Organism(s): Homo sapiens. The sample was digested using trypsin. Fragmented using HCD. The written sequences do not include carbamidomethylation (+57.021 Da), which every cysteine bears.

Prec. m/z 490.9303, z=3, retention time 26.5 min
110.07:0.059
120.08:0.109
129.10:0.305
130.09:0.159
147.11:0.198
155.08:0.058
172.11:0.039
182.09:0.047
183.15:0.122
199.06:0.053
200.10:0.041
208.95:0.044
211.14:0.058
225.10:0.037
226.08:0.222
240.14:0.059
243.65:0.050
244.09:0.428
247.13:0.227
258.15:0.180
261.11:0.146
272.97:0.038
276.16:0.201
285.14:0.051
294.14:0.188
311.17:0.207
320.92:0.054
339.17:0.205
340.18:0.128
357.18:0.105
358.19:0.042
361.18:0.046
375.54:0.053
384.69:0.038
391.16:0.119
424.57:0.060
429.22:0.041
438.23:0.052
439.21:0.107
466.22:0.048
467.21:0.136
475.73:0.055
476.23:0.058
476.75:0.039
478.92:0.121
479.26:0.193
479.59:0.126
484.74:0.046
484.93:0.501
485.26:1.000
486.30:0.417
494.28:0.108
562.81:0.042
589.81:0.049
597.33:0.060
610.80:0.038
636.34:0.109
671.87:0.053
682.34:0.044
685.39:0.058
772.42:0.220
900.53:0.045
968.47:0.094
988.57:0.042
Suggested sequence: QAFHSKSAQPIEK (very strong)
Mods: none
Chemical formula: C65H103N19O20
Precursor mass error: +4.3 ppm
Backbone bonds with an ion: 11 of 12
Protein match: Cyclin-dependent kinase 6 (CDK6, Q00534)
Species: Homo sapiens
Residues the ladder does not order: P10-I11
Ions assigned:
prec-NH3+++ 485.26
prec-H2O+++ 484.93
y_4 486.30
y_1-H2O 129.10
y_7 772.42
y_2 276.16
y_1 147.11
y_2-H2O 258.15
y_1-NH3 130.09
b_4-NH3 467.21
internal PI-CO 183.15
imm(F) 120.08
y_11++ 636.34
y_9++ 494.28
b_9-NH3 968.47
y_11+++ 424.57
y_5-NH3 597.33
imm(H) 110.07
internal PI 211.14
y_6 685.39
y_10+++ 375.54
y_12++ 671.87
internal FH 285.14
y_4++ 243.65
b_11-NH3++ 589.81
b_4-H2O 466.22
b_2-H2O 182.09
b_9-NH3++ 484.74
y_8 900.53
b_6-NH3 682.34
y_10++ 562.81
b_2 200.10
b_8++ 429.22
a_2 172.11
b_7-H2O++ 384.69
internal HS 225.10